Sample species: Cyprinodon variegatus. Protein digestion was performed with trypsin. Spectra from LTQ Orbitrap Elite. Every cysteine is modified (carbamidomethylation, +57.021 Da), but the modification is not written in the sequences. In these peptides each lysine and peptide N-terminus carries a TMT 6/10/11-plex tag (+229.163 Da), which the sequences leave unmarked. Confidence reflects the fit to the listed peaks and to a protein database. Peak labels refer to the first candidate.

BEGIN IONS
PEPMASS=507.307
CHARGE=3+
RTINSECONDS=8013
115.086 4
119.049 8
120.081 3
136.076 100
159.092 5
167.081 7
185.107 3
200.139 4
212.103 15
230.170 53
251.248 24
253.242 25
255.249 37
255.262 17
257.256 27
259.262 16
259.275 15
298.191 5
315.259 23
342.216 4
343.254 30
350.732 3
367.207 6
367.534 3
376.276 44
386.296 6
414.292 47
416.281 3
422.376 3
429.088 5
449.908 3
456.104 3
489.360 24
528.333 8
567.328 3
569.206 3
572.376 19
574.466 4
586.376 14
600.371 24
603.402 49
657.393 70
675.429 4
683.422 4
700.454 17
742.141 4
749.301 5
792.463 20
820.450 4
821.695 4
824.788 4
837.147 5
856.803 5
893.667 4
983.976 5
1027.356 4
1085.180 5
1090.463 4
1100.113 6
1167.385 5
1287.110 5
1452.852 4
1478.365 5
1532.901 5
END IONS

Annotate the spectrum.
376.28 = y1 +K; 489.36 = y2 +L; 603.40 = y3 +N; 700.45 = y4 +P; 350.73 = y4^2; 343.25 = b1 +I; 414.29 = b2 +A; 600.37 = b3 +W; 657.39 = b4 +G; 820.45 = b5 +Y; 586.38 = y3-NH3; 342.22 = y4-NH3^2; 315.26 = a1; 386.30 = a2; 572.38 = a3; 792.46 = a5; 212.10 = internal PN; 136.08 = immonium Y; 159.09 = immonium W; 230.17 = intact tag

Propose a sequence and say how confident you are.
{"IAWGYPNLK": "99%"}